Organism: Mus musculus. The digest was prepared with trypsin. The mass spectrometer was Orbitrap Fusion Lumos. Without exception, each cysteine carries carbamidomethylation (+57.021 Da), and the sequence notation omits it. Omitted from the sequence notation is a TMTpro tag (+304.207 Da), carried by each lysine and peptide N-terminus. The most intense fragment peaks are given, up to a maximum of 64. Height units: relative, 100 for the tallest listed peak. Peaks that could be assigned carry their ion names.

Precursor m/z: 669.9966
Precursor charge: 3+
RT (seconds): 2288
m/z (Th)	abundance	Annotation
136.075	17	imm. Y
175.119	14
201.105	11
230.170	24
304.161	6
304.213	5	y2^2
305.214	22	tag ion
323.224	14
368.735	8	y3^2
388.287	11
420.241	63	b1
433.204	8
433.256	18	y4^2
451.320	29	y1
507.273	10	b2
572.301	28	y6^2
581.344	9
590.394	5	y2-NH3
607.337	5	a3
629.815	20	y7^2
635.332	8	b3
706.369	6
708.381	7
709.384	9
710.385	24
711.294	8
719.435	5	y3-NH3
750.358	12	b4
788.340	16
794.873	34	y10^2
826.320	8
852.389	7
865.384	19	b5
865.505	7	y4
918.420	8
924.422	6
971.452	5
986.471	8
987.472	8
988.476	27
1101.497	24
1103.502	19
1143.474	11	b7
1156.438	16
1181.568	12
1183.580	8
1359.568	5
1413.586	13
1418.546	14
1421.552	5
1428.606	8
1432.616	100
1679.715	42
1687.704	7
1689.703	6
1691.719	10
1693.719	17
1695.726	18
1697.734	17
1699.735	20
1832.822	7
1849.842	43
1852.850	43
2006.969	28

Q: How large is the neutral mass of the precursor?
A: (m/z − 1.00728) × 3 = 2006.968 Da.

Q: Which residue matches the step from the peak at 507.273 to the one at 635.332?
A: The spacing of 128.059 matches glutamine (Q), whose residue mass is 128.059.

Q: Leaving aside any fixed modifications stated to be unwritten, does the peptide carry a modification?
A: Yes: deamidation on N1.

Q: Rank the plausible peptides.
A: N(deam)SQDDYDEERK
Estimated confidence: 99%
Alternatives: nothing close